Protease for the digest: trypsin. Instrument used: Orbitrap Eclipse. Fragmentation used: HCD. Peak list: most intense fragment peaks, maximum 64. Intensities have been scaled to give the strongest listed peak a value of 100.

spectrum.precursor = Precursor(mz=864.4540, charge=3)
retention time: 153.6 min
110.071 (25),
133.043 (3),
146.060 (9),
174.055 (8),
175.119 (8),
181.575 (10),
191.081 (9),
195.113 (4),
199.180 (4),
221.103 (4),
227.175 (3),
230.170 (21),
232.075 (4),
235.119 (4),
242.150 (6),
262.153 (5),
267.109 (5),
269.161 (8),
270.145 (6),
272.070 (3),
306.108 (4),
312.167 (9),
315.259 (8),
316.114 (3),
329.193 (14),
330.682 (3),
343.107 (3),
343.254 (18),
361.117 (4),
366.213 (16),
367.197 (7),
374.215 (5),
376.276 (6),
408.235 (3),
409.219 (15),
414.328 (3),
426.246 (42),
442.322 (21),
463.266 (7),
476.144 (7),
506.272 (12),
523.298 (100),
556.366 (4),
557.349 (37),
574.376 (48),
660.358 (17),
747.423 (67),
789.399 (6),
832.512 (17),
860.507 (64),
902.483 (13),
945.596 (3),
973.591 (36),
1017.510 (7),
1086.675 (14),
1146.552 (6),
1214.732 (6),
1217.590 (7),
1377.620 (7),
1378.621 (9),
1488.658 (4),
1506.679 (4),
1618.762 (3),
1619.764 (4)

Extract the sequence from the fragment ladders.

The precursor at m/z 864.4540 with charge 3+ has a neutral mass of 2590.340 Da.

Take water plus a proton (19.018) as the start and read the y series from the C-terminus:
y1 175.119: +156.101 = R
y3 329.193: +154.074 = a gap that fits G + P (order open)
y4 426.246: +97.053 = P
y5 523.298: +97.052 = P
y6 660.358: +137.060 = H
y7 789.399: +129.041 = E
y8 902.483: +113.084 = L/I
y9 1017.510: +115.027 = D
y10 1146.552: +129.042 = E
y11 1217.590: +71.038 = A
y12 1377.620: +160.030 = C(+57.02)
y14 1618.762: +241.142 = a gap that fits L/I + Q (order open)
From the final y ion to the full peptide (MH+): 972.59 = an unassigned stretch

The b ions, taken from the N-terminus, build up from a proton (1.007):
b1 343.254: +342.247 = L/I with the terminal +229.16
b2 442.322: +99.068 = V
b3 557.349: +115.027 = D
b4 747.423: +190.074 = W(+3.99)
b5 860.507: +113.084 = L/I
b6 973.591: +113.084 = L/I
b7 1086.675: +113.084 = L/I
b8 1214.732: +128.057 = Q

Partial sequence: [TMT6plex]-LVDW[Trp->Kynurenin]LLLQC[Carbamidomethyl]AEDLEHPP[154.074 Da]R. Each L may be isoleucine.

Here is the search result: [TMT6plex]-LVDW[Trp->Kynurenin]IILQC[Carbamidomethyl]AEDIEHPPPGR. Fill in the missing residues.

154.074 Da is PG, whose residues add up to 154.074.
The whole peptide comes to 2590.342 Da, against 2590.340 measured.

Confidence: fairly high, 90%
Ion assignments: 110.071 -> imm. H, 133.043 -> imm. C(cam), 175.119 -> y1, 195.113 -> int PP, 199.180 -> int II-CO, 227.175 -> int II, 230.170 -> cleaved tag, 232.075 -> int C[Carbamidomethyl]A, 235.119 -> int HP, 242.150 -> int LQ, 262.153 -> y5++, 267.109 -> int EH, 306.108 -> int DW[Trp->Kynurenin], 312.167 -> y3-NH3, 315.259 -> a1, 316.114 -> int AED, 329.193 -> y3, 330.682 -> y6++, 343.107 -> int C[Carbamidomethyl]AE-H2O, 343.254 -> b1, 361.117 -> int C[Carbamidomethyl]AE, 408.235 -> y4-H2O, 409.219 -> y4-NH3, 414.328 -> a2, 426.246 -> y4, 442.322 -> b2, 476.144 -> int C[Carbamidomethyl]AED, 506.272 -> y5-NH3, 523.298 -> y5, 557.349 -> b3, 660.358 -> y6, 747.423 -> b4, 789.399 -> y7, 832.512 -> a5, 860.507 -> b5, 902.483 -> y8, 945.596 -> a6, 973.591 -> b6, 1017.510 -> y9, 1086.675 -> b7, 1146.552 -> y10, 1214.732 -> b8, 1217.590 -> y11, 1377.620 -> y12, 1378.621 -> y12 iso1, 1488.658 -> y13-NH3, 1618.762 -> y14, 1619.764 -> y14 iso1